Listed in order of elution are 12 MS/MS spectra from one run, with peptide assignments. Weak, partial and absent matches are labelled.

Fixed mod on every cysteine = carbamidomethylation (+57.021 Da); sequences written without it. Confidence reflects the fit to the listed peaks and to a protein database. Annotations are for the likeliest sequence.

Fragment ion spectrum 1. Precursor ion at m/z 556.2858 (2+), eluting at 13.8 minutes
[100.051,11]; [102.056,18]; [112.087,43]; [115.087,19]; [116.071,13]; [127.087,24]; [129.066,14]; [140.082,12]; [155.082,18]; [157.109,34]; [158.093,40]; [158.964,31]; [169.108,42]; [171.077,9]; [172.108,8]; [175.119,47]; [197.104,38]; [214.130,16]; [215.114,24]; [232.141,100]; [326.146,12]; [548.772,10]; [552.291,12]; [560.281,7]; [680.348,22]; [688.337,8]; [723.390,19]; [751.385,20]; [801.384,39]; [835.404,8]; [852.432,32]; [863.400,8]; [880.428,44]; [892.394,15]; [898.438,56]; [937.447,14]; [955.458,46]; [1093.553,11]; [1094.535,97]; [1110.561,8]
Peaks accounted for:
175.119 y1
232.141 y2
560.281 y6
688.337 y8
801.384 y9
898.438 y10
955.458 y11
214.130 b2
552.291 b6
680.348 b8
751.385 b9
880.428 b10
937.447 b11
157.109 y1-18
158.093 y1-17
215.114 y2-17
197.104 b2-17
863.400 b10-17
723.390 a9
852.432 a10
127.087 int GP-28
129.066 int GA
155.082 int GP
171.077 int P(ox)G
102.056 imm E
112.087 imm R-17
Putative peptide: RGPP(ox)GAAGAEGR 75%

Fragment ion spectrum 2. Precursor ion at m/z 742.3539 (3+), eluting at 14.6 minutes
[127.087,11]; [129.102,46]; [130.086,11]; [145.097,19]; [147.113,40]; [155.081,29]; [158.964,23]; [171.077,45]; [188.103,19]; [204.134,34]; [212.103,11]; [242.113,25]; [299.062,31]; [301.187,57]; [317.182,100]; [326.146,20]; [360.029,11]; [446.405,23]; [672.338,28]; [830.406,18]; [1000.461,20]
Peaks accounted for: no ion series assigned
Putative peptide: none found

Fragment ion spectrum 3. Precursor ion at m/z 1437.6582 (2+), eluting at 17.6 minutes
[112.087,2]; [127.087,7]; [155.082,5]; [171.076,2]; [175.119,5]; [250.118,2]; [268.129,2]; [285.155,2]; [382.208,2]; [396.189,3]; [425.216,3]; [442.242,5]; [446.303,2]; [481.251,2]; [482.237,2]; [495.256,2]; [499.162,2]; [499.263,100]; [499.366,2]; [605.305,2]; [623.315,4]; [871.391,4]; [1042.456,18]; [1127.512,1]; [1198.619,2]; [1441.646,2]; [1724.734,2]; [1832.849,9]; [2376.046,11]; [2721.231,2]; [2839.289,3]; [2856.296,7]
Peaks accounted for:
175.119 y1
442.242 y4
499.263 y5
871.391 y9
1042.456 y11
1441.646 y15
155.082 b2
268.129 b3
396.189 b5
495.256 b6
623.315 b8
1832.849 b21
2376.046 b27
425.216 y4-17
482.237 y5-17
250.118 b3-18
605.305 b8-18
127.087 a2
171.076 int P(ox)G
285.155 int GAVG
112.087 imm R-17
Putative peptide: GPP(ox)GAVGAP(ox)GVNGAP(ox)GEAGRDGNP(ox)GSDGPP(ox)GR 35%

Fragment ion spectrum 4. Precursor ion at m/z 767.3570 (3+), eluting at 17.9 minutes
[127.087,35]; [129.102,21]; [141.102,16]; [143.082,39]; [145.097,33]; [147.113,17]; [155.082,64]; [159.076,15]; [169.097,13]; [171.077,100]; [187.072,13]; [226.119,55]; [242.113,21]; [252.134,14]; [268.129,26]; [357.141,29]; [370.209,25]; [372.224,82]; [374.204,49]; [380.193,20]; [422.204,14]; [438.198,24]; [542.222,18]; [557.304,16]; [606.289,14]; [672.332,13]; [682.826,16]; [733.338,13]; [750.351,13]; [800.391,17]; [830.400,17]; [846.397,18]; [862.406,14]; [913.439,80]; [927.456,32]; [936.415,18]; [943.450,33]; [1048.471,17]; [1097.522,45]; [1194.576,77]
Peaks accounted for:
147.113 y1
374.204 y4
846.397 y10
943.450 y11
1097.522 y13
1194.576 y14
682.826 y16^2
187.072 b2
438.198 b5
936.415 b11
129.102 y1-18
159.076 a2
242.113 int GAP(ox)
252.134 int PGP
268.129 int P(ox)GP
380.193 int PGPQ
422.204 int P(ox)GPPG
Putative peptide: GEPGPQGNAGAP(ox)GPPGPP(ox)GASGSP(ox)GGK 20%; or GEPGPQGNAGAP(ox)GPP(ox)GPPGASGSP(ox)GGK 20%
Positional isomers that this scan does not fully resolve.

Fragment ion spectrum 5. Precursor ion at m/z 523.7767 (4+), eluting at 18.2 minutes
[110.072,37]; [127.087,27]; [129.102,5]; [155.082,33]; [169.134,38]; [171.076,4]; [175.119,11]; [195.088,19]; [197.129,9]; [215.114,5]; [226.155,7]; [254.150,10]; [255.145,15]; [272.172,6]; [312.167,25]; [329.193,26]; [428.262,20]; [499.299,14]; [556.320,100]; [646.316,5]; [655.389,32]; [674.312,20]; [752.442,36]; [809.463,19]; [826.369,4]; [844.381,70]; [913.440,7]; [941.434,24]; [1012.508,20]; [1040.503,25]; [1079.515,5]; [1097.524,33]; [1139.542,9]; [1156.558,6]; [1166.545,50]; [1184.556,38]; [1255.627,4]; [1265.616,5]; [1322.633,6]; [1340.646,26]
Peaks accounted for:
175.119 y1
272.172 y2
329.193 y3
428.262 y4
499.299 y5
556.320 y6
655.389 y7
752.442 y8
809.463 y9
195.088 b2
674.312 b6
844.381 b8
941.434 b9
1040.503 b10
1097.524 b11
1184.556 b12
1340.646 b14
255.145 y2-17
312.167 y3-17
826.369 b8-18
1079.515 b11-18
1166.545 b12-18
1265.616 b13-18
1322.633 b14-18
646.316 a6
913.440 a9
1012.508 a10
1156.558 a12
127.087 int GP-28
155.082 int GP
169.134 int PV-28
171.076 int P(ox)G
197.129 int PV
254.150 int GPV
110.072 imm H
Putative peptide: HGHRGEP(ox)GPVGSVGPVGAVGPR 75%

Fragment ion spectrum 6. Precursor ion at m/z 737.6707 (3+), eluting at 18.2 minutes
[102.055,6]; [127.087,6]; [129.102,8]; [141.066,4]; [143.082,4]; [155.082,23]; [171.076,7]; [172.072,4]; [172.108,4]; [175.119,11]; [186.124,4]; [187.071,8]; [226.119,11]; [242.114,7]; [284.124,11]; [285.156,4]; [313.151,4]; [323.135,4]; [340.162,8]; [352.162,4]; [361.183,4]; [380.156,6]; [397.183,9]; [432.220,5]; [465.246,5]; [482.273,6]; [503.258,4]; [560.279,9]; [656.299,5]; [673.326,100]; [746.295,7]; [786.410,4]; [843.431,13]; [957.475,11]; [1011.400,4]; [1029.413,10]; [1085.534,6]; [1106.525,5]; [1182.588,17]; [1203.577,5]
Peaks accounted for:
175.119 y1
361.183 y3
432.220 y4
503.258 y5
560.279 y6
673.326 y7
786.410 y8
843.431 y9
957.475 y10
1085.534 y12
1182.588 y13
187.071 b2
746.295 b8
1029.413 b11
656.299 y7-17
1011.400 b11-18
127.087 int PG-28
143.082 int AA
155.082 int PG
171.076 int P(ox)G
172.072 int NG
186.124 int GK
226.119 int PGA
242.114 int GSP
284.124 int PGE
285.156 int NGL
313.151 int P(ox)GAA
340.162 int PGAN
397.183 int PGANG
102.055 imm E
Putative peptide: GEDGKDGSPGEPGANGLP(ox)GAAGER 90%
Formula: C88H139N29O38; Bonds covered: 13 of 23; Residues whose order the peaks leave open: G1-E2, D3-S8, P9-E11, G13-A14, G22-E23

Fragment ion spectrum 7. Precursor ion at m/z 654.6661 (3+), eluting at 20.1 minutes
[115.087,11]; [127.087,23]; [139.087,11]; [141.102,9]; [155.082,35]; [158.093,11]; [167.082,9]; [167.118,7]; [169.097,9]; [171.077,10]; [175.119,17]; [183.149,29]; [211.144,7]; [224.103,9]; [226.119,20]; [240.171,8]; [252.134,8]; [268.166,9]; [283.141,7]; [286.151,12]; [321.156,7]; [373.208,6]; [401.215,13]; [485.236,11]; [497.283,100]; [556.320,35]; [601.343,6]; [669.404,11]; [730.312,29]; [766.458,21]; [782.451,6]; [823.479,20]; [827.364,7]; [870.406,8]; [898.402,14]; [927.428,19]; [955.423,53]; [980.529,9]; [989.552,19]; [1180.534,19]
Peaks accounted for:
175.119 y1
556.320 y6
669.404 y7
766.458 y8
823.479 y9
730.312 b8
827.364 b9
898.402 b10
955.423 b11
158.093 y1-17
286.151 y3-17
870.406 a10
927.428 a11
226.119 int AGP
268.166 int GPI
283.141 int GPAG
Putative peptide: SGDRGEAGPAGP(ox)AGPIGPVGAR 35%; or SGDRGEAGPAGPAGP(ox)IGPVGAR 5%
Positional isomers that this scan does not fully resolve.

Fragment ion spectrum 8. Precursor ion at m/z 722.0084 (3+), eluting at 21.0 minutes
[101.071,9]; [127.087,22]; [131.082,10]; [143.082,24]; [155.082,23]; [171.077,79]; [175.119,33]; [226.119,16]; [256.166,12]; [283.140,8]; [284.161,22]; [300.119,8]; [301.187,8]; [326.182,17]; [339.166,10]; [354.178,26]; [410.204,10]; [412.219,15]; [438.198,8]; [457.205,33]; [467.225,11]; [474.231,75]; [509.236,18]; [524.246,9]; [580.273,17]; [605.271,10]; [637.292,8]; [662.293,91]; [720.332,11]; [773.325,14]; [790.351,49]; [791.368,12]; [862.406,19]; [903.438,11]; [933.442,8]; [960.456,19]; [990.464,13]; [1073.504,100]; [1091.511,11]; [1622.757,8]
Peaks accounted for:
175.119 y1
474.231 y4
605.271 y5
662.293 y6
790.351 y7
903.438 y8
960.456 y9
1073.504 y10
155.082 b2
226.119 b3
283.140 b4
354.178 b5
467.225 b6
524.246 b7
791.368 b10
862.406 b11
933.442 b12
990.464 b13
1091.511 b14
457.205 y4-17
773.325 y7-17
1622.757 y17-18
127.087 a2
326.182 a5
143.082 int AA
171.077 int P(ox)G
284.161 int P(ox)GL
300.119 int P(ox)GE
339.166 int AP(ox)GP
410.204 int PAGAP(ox)
412.219 int P(ox)GLQ
438.198 int P(ox)GPP(ox)G
509.236 int P(ox)GPP(ox)GA
101.071 imm Q
Putative peptide: GPAGAP(ox)GPP(ox)GAAGTP(ox)GLQGMP(ox)GER 55%; or GPAGAP(ox)GP(ox)PGAAGTP(ox)GLQGMP(ox)GER 15%
Positional isomers that this scan does not fully resolve.

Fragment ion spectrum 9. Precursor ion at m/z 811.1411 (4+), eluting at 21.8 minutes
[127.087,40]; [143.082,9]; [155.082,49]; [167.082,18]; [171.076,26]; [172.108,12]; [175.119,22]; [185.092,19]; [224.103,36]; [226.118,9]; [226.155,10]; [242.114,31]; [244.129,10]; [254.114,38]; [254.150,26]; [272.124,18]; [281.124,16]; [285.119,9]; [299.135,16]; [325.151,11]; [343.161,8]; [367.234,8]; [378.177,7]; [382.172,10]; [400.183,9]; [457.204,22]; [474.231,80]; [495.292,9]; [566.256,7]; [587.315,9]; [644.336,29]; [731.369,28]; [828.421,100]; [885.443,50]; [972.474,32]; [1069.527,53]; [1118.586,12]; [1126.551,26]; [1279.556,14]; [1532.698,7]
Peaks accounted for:
175.119 y1
474.231 y4
587.315 y5
644.336 y6
731.369 y7
828.421 y8
885.443 y9
972.474 y10
1069.527 y11
1126.551 y12
155.082 b2
242.114 b3
299.135 b4
566.256 b7
1279.556 b14
1532.698 b17
457.204 y4-17
224.103 b3-18
281.124 b4-18
378.177 b5-18
127.087 a2
143.082 int P(ox)G-28
167.082 int PS-18
171.076 int P(ox)G
185.092 int PS
226.118 int AGP
254.114 int P(ox)GT-18
254.150 int PGV
272.124 int P(ox)GT
325.151 int GPP(ox)G
343.161 int AP(ox)GT
367.234 int PGVL
400.183 int P(ox)GTAG
495.292 int PGVLGA
Putative peptide: GPSGPP(ox)GP(ox)DGNKGEPGVLGAP(ox)GTAGPSGPSGLP(ox)GER 20%; or GPSGPP(ox)GPDGNKGEP(ox)GVLGAP(ox)GTAGPSGPSGLP(ox)GER 10%
Positional isomers that this scan does not fully resolve.

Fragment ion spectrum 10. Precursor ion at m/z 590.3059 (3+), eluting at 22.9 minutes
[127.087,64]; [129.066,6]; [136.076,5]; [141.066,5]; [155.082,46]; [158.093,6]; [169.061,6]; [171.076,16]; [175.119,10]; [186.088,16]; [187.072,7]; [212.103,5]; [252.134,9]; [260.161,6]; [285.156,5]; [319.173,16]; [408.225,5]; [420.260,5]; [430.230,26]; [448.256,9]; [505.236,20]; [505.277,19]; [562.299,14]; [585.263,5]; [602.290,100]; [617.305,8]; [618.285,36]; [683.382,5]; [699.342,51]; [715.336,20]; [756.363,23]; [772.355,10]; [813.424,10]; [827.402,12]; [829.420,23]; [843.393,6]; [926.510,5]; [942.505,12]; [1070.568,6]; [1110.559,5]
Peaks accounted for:
175.119 y1
319.173 y3
505.236 y5
602.290 y6
699.342 y7
756.363 y8
827.402 y9
1110.559 y12
155.082 b2
252.134 b3
505.277 b6
562.299 b7
829.420 b10
942.505 b11
1070.568 b13
158.093 y1-17
585.263 y6-17
127.087 a2
129.066 int AG
169.061 int GE-18
171.076 int P(ox)G
187.072 int GE
408.225 int PGPVG
448.256 int PPGPV
Putative peptide: GPPGPVGPP(ox)GLAGPPGESGR 70%

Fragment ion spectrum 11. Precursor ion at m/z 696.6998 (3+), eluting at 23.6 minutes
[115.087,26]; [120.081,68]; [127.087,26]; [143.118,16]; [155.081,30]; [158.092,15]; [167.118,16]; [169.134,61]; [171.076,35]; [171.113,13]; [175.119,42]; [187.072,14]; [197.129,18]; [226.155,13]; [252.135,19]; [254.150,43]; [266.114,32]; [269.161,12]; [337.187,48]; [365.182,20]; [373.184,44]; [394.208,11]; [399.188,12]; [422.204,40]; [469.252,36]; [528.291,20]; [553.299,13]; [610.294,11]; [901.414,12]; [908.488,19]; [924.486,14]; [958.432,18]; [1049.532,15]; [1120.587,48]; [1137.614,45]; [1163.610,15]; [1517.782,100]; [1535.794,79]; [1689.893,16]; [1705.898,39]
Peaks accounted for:
175.119 y1
528.291 y6
924.486 y10
1137.614 y12
1535.794 y16
1705.898 y18
187.072 b2
553.299 b6
158.092 y1-17
1120.587 y12-17
1517.782 y16-18
266.114 b3-18
365.182 b4-18
422.204 b5-18
127.087 int GP-28
143.118 int GL-28
155.081 int GP
169.134 int PV-28
171.076 int P(ox)G
171.113 int GL
197.129 int PV
254.150 int GPV
399.188 int P(ox)GID
Putative peptide: EGPVGLP(ox)GIDGRP(ox)GP(ox)IGPAGAR 35%

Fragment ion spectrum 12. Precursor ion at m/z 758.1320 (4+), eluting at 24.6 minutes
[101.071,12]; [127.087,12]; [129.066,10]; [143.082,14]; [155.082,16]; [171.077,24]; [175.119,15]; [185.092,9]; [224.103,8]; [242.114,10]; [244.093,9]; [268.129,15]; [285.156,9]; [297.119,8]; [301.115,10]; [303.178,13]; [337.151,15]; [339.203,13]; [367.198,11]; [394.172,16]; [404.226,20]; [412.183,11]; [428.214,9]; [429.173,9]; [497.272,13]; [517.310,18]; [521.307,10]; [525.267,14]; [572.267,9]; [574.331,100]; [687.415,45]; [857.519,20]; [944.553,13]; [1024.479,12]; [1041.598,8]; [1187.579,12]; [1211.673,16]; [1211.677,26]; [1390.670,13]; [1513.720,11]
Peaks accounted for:
175.119 y1
303.178 y3
404.226 y4
517.310 y5
574.331 y6
687.415 y7
857.519 y9
944.553 y10
1041.598 y11
521.307 y11^2
1211.673 y13
244.093 b3
301.115 b4
429.173 b5
127.087 int GP-28
129.066 int AG
143.082 int P(ox)G-28
155.082 int GP
171.077 int P(ox)G
185.092 int PS
242.114 int QP(ox)
268.129 int P(ox)GP
367.198 int PP(ox)GV
412.183 int P(ox)GPSG
428.214 int P(ox)GEK
525.267 int P(ox)GPSGL
572.267 int P(ox)GEKGS
101.071 imm Q
Putative peptide: GDAGQP(ox)GEKGSP(ox)GPQGPP(ox)GVP(ox)GPSGLIGITGAR 30%

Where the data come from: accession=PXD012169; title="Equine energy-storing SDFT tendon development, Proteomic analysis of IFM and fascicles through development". The sample was prepared from Equus caballus. The sample: material: superficial digital flexor tendon fascicles; time: 1-2 years. The peptides come from proteins digested with trypsin. The instrument was Q Exactive.